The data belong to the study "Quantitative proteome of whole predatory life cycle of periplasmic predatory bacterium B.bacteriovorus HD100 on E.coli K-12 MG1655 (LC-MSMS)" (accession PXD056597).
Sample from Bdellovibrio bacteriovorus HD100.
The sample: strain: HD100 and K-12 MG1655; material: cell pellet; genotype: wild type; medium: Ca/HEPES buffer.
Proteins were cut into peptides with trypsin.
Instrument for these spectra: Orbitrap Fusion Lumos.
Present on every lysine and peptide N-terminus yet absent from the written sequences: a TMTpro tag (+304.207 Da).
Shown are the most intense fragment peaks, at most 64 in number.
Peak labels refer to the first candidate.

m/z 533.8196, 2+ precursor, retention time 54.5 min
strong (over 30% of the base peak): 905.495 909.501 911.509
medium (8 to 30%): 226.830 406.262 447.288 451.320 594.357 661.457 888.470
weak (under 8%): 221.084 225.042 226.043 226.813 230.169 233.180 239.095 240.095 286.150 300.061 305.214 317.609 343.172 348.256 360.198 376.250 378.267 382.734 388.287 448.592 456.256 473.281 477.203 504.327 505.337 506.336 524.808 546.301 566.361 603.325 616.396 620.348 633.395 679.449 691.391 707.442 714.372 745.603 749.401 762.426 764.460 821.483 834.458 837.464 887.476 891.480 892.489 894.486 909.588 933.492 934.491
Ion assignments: 360.198 is y4; 473.281 is y5; 620.348 is y6; 691.391 is y7; 376.250 is b1; 447.288 is b2; 594.357 is b3; 707.442 is b4; 764.460 is b5; 821.483 is b6; 286.150 is y3-NH3; 343.172 is y4-NH3; 456.256 is y5-NH3; 603.325 is y6-NH3; 348.256 is a1; 566.361 is a3; 679.449 is a4; 305.214 is tag ion
Sequences that fit:
* AAFLGGAR (confidence 0.99)
Mods: only the fixed ones | Molecular formula: C42[13C]7H80N12[15N]2O12 | Precursor mass error: -0.9 ppm | Share of listed intensity explained: 23% | Cleavages seen: 6 of 7 | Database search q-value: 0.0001